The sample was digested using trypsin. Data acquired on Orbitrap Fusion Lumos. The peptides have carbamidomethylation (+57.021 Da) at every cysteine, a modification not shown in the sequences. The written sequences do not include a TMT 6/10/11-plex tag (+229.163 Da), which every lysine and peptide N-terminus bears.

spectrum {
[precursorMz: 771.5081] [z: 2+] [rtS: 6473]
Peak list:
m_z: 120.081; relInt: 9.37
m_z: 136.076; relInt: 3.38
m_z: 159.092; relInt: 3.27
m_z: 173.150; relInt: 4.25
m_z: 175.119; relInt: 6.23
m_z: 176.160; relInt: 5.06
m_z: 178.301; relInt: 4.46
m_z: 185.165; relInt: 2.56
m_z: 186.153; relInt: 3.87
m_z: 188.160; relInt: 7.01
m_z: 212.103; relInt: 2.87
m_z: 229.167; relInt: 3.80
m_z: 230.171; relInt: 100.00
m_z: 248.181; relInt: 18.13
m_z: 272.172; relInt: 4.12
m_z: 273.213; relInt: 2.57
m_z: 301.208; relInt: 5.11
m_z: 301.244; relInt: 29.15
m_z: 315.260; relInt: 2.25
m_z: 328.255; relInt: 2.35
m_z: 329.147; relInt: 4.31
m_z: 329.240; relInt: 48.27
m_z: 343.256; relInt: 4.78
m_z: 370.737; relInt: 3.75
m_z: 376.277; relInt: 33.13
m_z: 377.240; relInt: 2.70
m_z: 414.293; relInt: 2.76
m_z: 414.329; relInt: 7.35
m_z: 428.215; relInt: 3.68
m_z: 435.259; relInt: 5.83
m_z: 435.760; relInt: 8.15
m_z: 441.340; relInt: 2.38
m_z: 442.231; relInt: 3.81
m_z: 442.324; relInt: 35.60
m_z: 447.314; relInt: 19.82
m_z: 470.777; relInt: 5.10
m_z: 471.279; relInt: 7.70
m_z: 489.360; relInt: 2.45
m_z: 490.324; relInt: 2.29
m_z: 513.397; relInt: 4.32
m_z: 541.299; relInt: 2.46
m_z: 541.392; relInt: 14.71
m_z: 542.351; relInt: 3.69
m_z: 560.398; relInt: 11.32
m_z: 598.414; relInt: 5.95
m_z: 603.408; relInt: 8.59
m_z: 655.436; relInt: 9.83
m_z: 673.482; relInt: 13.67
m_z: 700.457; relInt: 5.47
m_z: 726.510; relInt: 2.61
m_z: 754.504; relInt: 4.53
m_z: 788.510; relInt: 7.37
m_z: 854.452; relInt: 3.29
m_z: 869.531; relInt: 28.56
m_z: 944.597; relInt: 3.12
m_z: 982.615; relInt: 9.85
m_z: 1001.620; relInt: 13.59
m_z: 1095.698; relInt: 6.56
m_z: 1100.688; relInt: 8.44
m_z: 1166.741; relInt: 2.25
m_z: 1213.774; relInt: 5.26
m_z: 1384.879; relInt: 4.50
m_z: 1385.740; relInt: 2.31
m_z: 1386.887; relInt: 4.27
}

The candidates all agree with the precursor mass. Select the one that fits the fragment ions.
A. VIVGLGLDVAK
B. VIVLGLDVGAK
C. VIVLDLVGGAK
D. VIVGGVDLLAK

D
Counting the matched b and y ions gives 12 for A, 11 for B, 10 for C and 19 for D.

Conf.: almost certain, 99%
Fragment matches:
  230.171 tag ion
  301.244 a1
  329.147 int. GGVD
  329.240 b1
  376.277 y1
  414.329 a2
  442.324 b2
  447.314 y2
  513.397 a3
  541.392 b3
  560.398 y3
  598.414 b4
  655.436 b5
  673.482 y4
  726.510 a6
  754.504 b6
  788.510 y5
  869.531 b7
  944.597 y7
  982.615 b8
  1001.620 y8
  1095.698 b9
  1100.688 y9
  1166.741 b10
  1213.774 y10